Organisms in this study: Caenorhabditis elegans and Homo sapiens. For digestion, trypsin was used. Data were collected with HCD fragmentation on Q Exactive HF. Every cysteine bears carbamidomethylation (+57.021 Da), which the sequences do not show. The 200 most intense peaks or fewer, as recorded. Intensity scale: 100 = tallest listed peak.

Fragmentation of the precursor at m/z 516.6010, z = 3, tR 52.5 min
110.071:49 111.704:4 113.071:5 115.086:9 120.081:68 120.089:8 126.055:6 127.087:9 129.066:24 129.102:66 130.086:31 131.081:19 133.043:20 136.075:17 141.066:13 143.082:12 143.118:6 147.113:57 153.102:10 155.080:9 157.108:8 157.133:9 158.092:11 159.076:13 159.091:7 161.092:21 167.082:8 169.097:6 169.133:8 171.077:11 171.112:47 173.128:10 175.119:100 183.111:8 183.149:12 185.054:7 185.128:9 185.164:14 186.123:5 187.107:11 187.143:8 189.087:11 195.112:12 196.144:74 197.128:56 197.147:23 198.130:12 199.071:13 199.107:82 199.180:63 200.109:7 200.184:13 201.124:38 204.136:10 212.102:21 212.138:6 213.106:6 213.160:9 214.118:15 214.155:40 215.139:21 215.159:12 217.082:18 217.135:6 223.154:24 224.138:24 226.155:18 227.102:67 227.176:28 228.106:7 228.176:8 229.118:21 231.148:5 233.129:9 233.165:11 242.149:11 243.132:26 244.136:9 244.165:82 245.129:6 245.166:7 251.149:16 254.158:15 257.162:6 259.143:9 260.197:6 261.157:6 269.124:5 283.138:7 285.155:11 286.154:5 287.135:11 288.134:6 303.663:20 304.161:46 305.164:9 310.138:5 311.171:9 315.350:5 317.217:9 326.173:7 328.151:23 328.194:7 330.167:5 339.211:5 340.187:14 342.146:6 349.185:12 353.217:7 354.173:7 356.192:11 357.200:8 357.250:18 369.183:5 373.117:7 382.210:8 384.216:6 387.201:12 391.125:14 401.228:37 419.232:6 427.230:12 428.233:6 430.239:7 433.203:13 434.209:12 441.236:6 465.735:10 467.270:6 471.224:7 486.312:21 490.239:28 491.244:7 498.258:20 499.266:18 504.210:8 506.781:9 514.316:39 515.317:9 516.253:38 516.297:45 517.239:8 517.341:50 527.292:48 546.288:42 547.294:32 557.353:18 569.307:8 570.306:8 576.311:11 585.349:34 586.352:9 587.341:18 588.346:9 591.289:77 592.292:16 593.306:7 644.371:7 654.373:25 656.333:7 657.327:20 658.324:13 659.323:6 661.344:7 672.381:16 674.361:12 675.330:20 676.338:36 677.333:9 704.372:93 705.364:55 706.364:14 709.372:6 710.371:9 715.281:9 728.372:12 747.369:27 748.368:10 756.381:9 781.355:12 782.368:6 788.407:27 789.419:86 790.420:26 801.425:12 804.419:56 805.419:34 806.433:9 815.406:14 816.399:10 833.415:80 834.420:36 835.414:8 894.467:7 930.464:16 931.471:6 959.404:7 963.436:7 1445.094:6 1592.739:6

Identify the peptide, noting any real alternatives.
RPFLASECTELPK (prob. 0.99)

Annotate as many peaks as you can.
y2 244.165, Imm-F 120.081, y1-18 129.102, y1 147.113, b4 514.316, b3 401.228, b5 585.349, y1-17 130.086, y6 747.369, b6-18 654.373, Imm-C(cam) 133.043, a5 557.353, y2-18 226.155, y5 587.341, y3 357.250, b6 672.381, b2 254.158, b7 801.425, y6 isotope 748.368, b5 isotope 586.352, y5 isotope 588.346, b4 isotope 515.317, y5-17 570.306, y8 963.436, y2 isotope 245.166
Apparently also in the isolation window: TPELTWER/2 at m/z 516.26, with y1 175.119, b2 199.107, y2 304.161, b3 328.151, b4 441.236, y3 490.239, y4 591.289, y5 704.372, y6 833.415, y7 930.464